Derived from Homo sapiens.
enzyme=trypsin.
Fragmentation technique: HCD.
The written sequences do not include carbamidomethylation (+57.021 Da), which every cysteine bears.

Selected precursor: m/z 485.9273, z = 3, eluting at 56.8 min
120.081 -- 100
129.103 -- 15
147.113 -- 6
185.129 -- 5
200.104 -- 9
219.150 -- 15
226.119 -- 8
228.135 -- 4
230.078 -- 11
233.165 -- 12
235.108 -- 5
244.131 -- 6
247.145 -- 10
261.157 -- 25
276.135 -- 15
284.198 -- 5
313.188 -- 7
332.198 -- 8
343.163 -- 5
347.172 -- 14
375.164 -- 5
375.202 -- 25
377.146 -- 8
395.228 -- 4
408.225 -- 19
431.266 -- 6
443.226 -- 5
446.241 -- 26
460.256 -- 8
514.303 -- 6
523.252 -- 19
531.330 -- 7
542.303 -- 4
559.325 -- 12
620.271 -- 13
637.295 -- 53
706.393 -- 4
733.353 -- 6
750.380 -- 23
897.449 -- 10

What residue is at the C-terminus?
Residue: lysine (K).

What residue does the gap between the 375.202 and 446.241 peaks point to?
The gap amounts to 71.039; the matching residue is alanine (A) at residue mass 71.037.

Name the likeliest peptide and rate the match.
VFQALFLNDFNK - 99%

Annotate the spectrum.
120.081 = imm F, 129.103 = y(1)-18, 147.113 = y(1), 185.129 = int. AL, 200.104 = int. QA, 219.150 = a(2), 228.135 = int. LN, 230.078 = int. ND, 244.131 = y(2)-17, 247.145 = b(2), 261.157 = y(2), 276.135 = int. FQ, 313.188 = int. QAL, 332.198 = int. ALF, 343.163 = int. LND, 347.172 = int. FQA, 375.202 = b(3), 377.146 = int. NDF, 408.225 = y(3), 446.241 = b(4), 460.256 = int. FQAL, 523.252 = y(4), 531.330 = a(5), 542.303 = b(5)-17, 559.325 = b(5), 620.271 = y(5)-17, 637.295 = y(5), 706.393 = b(6), 733.353 = y(6)-17, 750.380 = y(6), 897.449 = y(7)